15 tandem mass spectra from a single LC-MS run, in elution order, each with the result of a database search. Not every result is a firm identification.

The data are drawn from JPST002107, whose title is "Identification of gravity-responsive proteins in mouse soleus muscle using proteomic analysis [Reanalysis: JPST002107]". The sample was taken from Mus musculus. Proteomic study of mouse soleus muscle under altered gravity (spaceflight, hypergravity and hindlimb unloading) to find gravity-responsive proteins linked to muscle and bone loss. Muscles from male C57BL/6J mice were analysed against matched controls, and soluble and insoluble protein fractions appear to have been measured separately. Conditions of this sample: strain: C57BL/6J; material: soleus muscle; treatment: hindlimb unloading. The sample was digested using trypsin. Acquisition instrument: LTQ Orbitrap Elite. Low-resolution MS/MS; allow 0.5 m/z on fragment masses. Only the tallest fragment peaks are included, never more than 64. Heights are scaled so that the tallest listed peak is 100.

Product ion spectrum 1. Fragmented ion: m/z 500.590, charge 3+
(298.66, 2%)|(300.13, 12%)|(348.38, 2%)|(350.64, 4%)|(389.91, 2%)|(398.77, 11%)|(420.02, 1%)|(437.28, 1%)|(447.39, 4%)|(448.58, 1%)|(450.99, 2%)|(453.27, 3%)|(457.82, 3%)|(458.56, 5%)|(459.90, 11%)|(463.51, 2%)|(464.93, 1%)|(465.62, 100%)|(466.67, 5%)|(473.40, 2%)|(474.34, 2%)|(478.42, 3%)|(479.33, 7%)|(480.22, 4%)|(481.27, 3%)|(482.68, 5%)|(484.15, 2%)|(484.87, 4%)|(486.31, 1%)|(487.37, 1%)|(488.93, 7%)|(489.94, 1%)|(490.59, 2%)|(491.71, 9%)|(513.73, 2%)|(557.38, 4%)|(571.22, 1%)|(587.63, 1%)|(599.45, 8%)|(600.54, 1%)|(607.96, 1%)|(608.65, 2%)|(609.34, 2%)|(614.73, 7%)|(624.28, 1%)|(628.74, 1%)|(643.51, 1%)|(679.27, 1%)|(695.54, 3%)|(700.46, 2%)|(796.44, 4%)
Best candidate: GDQGQTLGISGSPGPK via the M+1 peak
Match probability: 0.55
Peak identities:
479.33	b10(2+)
599.45	b13(2+) or y13(2+)
700.46	b7

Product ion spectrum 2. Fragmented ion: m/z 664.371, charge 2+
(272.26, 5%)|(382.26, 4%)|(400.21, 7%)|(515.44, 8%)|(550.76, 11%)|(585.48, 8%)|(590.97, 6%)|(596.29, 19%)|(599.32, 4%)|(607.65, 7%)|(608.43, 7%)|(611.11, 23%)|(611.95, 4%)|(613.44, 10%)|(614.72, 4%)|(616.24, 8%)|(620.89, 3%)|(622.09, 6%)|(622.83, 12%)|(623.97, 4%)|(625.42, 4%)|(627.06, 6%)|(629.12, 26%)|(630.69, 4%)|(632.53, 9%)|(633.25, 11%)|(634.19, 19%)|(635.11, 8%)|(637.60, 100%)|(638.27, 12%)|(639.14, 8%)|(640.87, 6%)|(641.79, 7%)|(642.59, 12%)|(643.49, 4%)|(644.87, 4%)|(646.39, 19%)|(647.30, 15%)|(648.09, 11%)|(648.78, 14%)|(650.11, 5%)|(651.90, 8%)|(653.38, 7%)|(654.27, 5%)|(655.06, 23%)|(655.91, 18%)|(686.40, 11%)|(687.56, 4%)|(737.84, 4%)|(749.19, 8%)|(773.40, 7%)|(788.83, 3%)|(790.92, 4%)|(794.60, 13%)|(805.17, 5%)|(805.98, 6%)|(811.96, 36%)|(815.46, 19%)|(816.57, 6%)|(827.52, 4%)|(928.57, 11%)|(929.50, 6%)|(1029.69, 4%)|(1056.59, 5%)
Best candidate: not identified

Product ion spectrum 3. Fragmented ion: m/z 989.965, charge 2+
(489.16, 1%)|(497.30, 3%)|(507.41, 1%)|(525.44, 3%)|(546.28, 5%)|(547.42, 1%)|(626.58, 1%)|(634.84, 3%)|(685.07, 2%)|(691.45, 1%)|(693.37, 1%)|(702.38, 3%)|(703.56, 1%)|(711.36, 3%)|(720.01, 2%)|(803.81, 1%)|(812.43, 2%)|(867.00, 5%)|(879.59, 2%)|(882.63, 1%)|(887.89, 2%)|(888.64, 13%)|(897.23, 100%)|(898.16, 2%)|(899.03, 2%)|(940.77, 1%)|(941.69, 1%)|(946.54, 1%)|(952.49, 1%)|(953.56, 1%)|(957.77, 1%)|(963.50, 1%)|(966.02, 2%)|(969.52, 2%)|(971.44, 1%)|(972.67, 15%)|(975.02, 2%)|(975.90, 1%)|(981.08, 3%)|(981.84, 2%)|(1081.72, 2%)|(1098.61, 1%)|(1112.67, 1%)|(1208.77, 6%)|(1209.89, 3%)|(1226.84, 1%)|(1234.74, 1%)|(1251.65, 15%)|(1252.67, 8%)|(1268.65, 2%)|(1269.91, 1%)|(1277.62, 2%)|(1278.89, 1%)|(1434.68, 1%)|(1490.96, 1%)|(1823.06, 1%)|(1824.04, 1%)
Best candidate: GEP[Oxidation]GPSGLP[Oxidation]GPP[Oxidation]GERGGP[Oxidation]GSR
Match probability: 0.35
Peak identities:
546.28	y6
547.42	y6 M+1
634.84	y13(2+)
702.38	y7
703.56	y7 M+1
711.36	b8
720.01	y15(2+)
887.89	y19-18(2+)
888.64	y9 or y19-17(2+)
897.23	y19(2+)
981.08	precursor-18(2+)
1251.65	y13-17
1252.67	y13-17 M+1
1268.65	y13
1277.62	b14

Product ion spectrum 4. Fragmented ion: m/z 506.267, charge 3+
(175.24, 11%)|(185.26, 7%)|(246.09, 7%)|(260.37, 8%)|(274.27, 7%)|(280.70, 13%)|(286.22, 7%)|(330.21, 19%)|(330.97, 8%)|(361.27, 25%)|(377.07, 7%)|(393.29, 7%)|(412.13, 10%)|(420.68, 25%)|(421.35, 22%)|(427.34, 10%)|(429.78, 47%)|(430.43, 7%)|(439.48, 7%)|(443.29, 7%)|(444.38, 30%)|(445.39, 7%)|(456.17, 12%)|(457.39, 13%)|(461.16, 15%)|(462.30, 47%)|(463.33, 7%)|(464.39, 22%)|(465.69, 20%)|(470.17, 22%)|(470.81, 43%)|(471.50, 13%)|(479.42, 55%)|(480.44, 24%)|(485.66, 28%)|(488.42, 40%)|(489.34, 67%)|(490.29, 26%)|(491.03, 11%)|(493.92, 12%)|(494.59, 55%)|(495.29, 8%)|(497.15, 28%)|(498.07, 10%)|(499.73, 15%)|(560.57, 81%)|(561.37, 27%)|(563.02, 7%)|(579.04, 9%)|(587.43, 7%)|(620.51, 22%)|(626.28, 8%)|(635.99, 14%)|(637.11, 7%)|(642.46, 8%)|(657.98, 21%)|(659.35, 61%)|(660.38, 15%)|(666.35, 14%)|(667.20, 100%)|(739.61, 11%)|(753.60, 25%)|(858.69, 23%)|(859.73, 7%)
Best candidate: ALSK[Carbamidomethyl]ANSEVAQWR
Match probability: 0.65
Not ruled out: [Carbamidomethyl]-ALSKANSEVAQWR 0.05
Peak identities for the leading candidate:
175.24	y1
185.26	b2
280.70	y4(2+)
330.21	y5(2+)
361.27	y2
429.78	b8(2+)
457.39	b4
479.42	b9(2+)
489.34	y3
490.29	y3 M+1
495.29	y8(2+)
560.57	y4
561.37	y4 M+1
579.04	b11(2+)
659.35	y5
660.38	y5 M+1
667.20	y11(2+)
858.69	b8
859.73	b8 M+1

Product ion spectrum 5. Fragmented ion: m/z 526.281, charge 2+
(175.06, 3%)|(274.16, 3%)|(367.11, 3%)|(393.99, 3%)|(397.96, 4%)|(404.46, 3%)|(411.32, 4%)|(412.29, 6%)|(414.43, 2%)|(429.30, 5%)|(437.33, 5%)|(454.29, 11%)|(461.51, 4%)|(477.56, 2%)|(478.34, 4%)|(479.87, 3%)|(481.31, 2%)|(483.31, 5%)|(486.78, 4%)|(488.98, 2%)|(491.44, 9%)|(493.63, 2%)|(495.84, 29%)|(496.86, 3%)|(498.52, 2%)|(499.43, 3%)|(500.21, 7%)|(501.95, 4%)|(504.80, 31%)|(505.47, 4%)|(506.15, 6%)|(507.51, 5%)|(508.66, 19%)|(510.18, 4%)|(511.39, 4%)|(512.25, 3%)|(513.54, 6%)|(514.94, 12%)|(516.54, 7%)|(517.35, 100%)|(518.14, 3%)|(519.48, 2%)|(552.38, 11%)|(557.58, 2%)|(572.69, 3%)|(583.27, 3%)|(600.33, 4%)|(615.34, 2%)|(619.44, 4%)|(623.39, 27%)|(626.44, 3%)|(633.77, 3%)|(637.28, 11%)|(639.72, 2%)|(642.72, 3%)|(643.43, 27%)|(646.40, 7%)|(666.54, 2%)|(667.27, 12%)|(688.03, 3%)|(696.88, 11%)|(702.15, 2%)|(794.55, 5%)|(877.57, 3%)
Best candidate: GSLK[Carbamyl]ADYVR
Match probability: 0.90
Peak identities:
274.16	y2
411.32	b4-18
412.29	b4-17
429.30	b4
437.33	y3
454.29	y7(2+)
483.31	b5-17
517.35	precursor-18(2+)
552.38	y4
615.34	b6
623.39	y5
794.55	y6
877.57	b8

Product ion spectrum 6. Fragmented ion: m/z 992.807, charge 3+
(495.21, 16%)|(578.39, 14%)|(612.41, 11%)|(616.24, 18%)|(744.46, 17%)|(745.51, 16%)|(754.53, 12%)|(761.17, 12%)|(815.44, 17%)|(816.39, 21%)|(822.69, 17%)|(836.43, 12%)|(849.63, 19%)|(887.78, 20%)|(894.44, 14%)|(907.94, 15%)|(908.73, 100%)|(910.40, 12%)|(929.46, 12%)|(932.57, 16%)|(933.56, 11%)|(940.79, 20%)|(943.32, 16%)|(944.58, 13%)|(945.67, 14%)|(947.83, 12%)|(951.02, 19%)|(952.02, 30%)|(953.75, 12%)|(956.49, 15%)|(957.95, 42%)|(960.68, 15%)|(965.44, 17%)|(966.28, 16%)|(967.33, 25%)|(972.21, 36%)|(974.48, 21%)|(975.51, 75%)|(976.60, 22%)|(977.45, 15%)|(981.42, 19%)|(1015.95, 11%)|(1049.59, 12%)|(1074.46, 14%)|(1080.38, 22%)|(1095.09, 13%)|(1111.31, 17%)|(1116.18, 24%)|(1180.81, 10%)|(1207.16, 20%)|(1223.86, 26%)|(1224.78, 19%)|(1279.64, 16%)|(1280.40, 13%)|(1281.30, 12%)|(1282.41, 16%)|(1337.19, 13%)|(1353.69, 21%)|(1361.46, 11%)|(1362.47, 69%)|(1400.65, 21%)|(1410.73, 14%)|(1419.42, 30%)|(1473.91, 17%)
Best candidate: no reliable match

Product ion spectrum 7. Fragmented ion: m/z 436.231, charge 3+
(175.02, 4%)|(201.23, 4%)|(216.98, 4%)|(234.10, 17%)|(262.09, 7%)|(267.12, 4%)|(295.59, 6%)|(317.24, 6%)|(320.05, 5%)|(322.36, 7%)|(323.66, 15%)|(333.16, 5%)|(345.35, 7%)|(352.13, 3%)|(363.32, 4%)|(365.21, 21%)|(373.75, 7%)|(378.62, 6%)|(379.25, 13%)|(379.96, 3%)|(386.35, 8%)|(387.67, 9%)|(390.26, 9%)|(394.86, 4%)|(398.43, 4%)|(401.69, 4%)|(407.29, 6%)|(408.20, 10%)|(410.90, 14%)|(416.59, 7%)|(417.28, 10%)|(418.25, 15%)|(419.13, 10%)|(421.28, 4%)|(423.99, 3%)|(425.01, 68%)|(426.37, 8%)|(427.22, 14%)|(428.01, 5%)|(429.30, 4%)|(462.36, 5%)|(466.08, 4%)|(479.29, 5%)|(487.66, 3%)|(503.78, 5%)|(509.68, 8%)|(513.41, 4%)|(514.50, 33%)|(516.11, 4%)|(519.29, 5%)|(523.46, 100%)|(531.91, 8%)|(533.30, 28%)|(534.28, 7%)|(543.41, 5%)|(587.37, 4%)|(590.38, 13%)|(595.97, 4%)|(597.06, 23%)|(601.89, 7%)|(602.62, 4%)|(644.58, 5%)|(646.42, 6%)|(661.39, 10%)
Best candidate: NFDK[Carbamyl]ILAEWK
Match probability: 0.70
Peak identities:
234.10	a2
262.09	b2
323.66	y5(2+)
333.16	y2
387.67	b6(2+)
462.36	y3
514.50	y8-18(2+)
523.46	y8(2+)
533.30	y4
534.28	y4 M+1
597.06	y9(2+)
646.42	y5
661.39	b5

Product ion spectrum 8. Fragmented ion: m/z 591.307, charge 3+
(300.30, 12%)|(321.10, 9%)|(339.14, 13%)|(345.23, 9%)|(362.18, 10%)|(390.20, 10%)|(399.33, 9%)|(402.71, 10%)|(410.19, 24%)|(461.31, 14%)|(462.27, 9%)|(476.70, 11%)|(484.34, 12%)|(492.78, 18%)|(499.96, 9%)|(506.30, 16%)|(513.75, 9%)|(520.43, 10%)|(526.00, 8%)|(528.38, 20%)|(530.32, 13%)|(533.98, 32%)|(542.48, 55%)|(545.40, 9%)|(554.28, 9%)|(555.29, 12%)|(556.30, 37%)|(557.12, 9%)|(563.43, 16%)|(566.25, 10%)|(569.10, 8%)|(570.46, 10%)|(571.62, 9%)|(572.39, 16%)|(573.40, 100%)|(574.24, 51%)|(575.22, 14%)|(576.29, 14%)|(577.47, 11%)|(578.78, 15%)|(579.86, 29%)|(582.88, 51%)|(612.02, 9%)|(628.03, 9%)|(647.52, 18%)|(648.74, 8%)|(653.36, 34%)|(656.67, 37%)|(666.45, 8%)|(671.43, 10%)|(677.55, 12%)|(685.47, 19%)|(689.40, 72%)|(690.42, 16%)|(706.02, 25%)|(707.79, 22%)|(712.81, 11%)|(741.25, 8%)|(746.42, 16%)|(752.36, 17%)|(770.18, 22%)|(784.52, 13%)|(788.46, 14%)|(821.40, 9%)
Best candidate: [Carbamidomethyl]-NKTFLC[Carbamidomethyl]YVVEVQSK
Match probability: 0.40
Not ruled out: NK[Carbamidomethyl]TFLC[Carbamidomethyl]YVVEVQSK 0.35
Peak identities for the leading candidate:
300.30	b2
362.18	y3
461.31	y4
492.78	b7(2+)
542.48	b8(2+)
556.30	y9(2+)
582.88	b9-18(2+)
656.67	b10(2+)
689.40	y6
690.42	y6 M+1
706.02	b11(2+)
770.18	b12(2+)
788.46	y7
821.40	b6

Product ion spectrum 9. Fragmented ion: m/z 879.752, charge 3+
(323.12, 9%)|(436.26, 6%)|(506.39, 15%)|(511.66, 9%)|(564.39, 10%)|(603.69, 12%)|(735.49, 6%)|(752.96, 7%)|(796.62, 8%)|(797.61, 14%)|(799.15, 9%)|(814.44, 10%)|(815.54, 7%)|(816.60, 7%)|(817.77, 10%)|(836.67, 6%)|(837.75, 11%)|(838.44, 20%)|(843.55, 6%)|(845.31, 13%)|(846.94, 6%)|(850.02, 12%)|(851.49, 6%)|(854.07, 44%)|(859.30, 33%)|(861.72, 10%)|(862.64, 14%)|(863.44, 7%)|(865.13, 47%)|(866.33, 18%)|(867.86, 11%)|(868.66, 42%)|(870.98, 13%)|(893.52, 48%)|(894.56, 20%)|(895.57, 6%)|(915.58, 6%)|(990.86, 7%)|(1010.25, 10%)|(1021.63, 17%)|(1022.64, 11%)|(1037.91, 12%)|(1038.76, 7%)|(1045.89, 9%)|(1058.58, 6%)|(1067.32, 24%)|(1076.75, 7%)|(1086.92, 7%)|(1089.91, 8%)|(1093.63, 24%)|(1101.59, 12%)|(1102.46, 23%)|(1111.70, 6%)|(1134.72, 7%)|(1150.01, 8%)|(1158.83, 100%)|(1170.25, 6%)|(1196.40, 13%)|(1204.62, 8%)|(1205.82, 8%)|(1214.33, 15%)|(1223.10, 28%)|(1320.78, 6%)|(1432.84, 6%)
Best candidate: [Carbamidomethyl]-HQIQSYTC[Carbamidomethyl]EIDALKGTNDSLMR
Match probability: 0.50
Not ruled out: H[Carbamidomethyl]QIQSYTC[Carbamidomethyl]EIDALKGTNDSLMR 0.25
Peak identities for the leading candidate:
323.12	b2
436.26	b3
506.39	y4
511.66	y9(2+)
564.39	b4
603.69	y11(2+)
735.49	y6
814.44	b6
836.67	y7
893.52	y8
894.56	y8 M+1
915.58	b7
1021.63	y9
1022.64	y9 M+1
1037.91	y18(2+)
1058.58	b8-17
1134.72	y10
1204.62	b9
1205.82	y11
1223.10	b21-18(2+)
1320.78	y12
1432.84	b11

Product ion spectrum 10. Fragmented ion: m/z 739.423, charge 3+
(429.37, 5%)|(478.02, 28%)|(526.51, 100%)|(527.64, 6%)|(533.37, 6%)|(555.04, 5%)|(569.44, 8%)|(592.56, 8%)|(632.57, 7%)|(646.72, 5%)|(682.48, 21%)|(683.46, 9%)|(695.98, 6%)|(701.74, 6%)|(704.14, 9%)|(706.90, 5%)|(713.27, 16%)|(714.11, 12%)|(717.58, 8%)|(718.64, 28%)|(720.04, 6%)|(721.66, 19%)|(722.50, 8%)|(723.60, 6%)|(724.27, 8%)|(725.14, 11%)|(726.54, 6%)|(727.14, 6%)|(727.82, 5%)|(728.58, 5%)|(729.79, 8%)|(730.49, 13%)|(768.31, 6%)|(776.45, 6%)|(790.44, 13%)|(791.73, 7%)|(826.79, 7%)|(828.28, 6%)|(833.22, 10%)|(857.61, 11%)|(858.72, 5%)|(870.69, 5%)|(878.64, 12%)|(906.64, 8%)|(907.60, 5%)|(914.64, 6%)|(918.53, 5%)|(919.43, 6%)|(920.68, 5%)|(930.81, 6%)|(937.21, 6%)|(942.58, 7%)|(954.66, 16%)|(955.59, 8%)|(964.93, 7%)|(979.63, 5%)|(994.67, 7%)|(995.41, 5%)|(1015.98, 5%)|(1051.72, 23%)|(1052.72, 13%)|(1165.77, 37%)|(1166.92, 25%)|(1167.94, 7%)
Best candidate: [Carbamidomethyl]-LRLEIPVTGEPPPKAIWSR
Match probability: 0.35
Not ruled out: LRLE[Carbamidomethyl]IPVTGEPPPKAIWSR 0.30
Peak identities for the leading candidate:
429.37	y7(2+)
478.02	y8(2+)
526.51	y9(2+)
569.44	b4
682.48	b5
683.46	b5 M+1
857.61	y7
858.72	y7 M+1
878.64	b7
954.66	y8
955.59	y8 M+1
979.63	b8
1051.72	y9
1052.72	y9 M+1
1165.77	b10
1166.92	b10 M+1

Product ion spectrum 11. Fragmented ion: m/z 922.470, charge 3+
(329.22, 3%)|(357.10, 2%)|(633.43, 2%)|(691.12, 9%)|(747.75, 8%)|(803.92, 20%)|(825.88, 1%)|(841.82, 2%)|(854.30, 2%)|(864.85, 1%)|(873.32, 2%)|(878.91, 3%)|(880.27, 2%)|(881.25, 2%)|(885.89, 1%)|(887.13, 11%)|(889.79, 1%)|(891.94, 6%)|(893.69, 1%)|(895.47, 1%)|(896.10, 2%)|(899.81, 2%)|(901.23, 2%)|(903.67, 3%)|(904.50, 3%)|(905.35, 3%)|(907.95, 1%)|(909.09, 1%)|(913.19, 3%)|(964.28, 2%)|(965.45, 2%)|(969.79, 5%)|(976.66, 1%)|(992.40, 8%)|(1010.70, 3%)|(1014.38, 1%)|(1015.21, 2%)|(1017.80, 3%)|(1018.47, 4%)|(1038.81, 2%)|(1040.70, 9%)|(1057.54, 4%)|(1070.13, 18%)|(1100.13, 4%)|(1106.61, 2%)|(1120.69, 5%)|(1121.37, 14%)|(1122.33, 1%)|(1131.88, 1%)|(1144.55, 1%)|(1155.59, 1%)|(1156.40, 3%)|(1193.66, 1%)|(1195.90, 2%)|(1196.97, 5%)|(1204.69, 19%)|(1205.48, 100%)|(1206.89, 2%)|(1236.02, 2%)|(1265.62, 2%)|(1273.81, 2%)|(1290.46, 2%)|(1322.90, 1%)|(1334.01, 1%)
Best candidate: VSGLPAPDVSWYLN[Deamidated]GRPVQSDELHK
Match probability: 0.90
Peak identities:
329.22	a4
357.10	b4
633.43	y11(2+)
691.12	y12(2+)
747.75	y13(2+) or y19(3+)
803.92	y21(3+)
1010.70	b19-18(2+)
1120.69	b21(2+)
1121.37	y19(2+)
1205.48	y21(2+)
1290.46	y23(2+)

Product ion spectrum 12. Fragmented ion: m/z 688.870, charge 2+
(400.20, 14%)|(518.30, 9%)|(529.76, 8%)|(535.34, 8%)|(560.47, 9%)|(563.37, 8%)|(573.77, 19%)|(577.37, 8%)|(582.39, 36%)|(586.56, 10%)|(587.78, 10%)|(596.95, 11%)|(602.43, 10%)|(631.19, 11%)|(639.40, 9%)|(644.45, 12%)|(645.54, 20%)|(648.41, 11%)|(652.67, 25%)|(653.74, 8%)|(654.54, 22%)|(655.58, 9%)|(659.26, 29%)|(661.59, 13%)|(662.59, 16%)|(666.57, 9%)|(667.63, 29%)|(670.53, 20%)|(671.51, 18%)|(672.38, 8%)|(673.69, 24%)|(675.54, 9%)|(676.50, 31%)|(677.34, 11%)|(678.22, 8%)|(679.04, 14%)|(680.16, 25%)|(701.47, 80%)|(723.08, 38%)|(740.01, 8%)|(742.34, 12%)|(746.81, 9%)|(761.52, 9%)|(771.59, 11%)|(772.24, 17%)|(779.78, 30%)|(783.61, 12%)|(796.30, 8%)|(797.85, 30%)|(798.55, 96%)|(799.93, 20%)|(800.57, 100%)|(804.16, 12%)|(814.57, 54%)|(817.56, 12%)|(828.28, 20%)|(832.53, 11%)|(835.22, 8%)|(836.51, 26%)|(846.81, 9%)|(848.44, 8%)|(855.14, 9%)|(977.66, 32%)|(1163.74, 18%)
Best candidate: VNWYLN[Deamidated]GQLIR
Match probability: 0.98
Peak identities:
400.20	b3
535.34	a4
563.37	b4
582.39	y9(2+)
586.56	y5
639.40	y10(2+)
676.50	b5
677.34	b5 M+1
680.16	precursor-18(2+)
701.47	y6
814.57	y7
848.44	b7
977.66	y8
1163.74	y9

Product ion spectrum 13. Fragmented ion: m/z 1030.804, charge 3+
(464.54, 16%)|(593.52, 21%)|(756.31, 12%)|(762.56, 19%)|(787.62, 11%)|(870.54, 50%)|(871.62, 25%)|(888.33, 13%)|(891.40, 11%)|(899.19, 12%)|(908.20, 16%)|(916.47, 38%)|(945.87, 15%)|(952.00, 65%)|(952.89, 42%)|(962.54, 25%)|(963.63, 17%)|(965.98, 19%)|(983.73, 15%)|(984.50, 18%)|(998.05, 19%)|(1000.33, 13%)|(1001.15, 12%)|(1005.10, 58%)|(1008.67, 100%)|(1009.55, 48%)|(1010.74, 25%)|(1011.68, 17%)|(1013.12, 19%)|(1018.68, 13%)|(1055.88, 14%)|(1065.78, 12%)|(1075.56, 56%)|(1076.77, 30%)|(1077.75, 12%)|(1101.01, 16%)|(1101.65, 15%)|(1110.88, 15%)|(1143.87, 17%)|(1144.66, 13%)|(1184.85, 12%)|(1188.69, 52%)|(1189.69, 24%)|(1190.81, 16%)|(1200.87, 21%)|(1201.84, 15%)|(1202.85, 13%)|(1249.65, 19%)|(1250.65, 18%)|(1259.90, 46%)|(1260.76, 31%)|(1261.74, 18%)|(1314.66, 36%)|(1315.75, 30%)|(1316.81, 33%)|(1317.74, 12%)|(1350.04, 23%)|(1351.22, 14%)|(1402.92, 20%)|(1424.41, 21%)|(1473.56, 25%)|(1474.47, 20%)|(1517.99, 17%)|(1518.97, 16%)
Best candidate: M[Oxidation]KEEEVEALLAGQEDSN[Deamidated]GC[Carbamidomethyl]INYEAFVK
Match probability: 0.90
Peak identities:
464.54	y4
593.52	y5
762.56	b6
787.62	b14(2+)
870.54	y7
871.62	y7 M+1
888.33	y15(2+) or b16(2+)
891.40	b7
916.47	y16(2+)
952.00	y17(2+)
962.54	b8
963.63	b8 M+1
983.73	y8
1008.67	y18(2+)
1075.56	b9
1101.01	y20(2+)
1188.69	b10
1189.69	b10 M+1
1200.87	y10
1201.84	y10 M+1
1249.65	b22(2+)
1259.90	b11
1260.76	b11 M+1
1315.75	y11
1316.81	b12
1317.74	b12 M+1
1350.04	b24(2+)
1402.92	y12

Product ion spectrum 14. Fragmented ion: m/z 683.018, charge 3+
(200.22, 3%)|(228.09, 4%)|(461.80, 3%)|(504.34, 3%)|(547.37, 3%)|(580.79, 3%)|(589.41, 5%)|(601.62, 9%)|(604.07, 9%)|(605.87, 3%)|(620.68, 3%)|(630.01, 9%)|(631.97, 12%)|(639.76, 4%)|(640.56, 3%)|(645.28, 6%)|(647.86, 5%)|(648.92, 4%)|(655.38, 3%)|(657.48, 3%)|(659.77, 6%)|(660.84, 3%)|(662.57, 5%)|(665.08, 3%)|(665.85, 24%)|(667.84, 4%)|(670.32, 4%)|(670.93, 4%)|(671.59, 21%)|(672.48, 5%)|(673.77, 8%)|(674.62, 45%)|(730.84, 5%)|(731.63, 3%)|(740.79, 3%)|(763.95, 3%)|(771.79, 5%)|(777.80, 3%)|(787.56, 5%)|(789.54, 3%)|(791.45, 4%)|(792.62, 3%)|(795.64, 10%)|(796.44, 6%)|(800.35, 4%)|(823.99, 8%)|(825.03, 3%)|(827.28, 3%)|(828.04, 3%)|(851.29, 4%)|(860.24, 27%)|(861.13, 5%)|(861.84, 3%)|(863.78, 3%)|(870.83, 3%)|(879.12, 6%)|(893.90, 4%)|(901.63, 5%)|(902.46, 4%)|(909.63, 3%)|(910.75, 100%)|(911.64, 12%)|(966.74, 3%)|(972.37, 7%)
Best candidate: NLTEEMAGLD[Carbamidomethyl]ENIAKLTK
Match probability: 0.35
Not ruled out: NLTEEMAGLDE[Carbamidomethyl]NIAKLTK 0.35
Peak identities for the leading candidate:
200.22	a2
228.09	b2
601.62	y10(2+)
630.01	y11(2+)
665.85	y12(2+)
787.56	y7
795.64	y14(2+)
860.24	y15(2+)
910.75	y16(2+)

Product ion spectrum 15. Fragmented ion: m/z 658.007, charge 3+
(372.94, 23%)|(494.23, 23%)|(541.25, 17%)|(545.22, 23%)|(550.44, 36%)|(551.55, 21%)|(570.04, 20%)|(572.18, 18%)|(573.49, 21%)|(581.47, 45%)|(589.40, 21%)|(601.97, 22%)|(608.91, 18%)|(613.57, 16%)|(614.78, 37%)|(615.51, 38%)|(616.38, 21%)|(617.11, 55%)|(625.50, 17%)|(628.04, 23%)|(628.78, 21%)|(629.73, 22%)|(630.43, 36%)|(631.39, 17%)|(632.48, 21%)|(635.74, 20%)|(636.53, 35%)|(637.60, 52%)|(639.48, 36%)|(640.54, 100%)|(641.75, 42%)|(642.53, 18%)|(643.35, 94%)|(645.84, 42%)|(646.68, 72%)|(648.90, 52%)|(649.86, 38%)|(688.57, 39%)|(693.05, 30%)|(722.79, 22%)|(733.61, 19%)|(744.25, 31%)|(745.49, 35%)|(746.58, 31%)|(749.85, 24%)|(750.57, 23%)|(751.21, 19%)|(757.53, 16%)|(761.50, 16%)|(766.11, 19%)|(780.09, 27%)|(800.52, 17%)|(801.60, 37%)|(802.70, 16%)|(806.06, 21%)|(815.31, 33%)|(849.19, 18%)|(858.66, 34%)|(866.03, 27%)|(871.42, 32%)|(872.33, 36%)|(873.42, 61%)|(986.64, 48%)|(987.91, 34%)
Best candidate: DEVILQC[Carbamidomethyl]EISKAD[Carbamidomethyl]APVK
Match probability: 0.20
Not ruled out: DEVILQC[Carbamidomethyl]EISK[Carbamidomethyl]ADAPVK 0.10
Peak identities for the leading candidate:
780.09	b13(2+)
815.31	y14(2+)
858.66	b7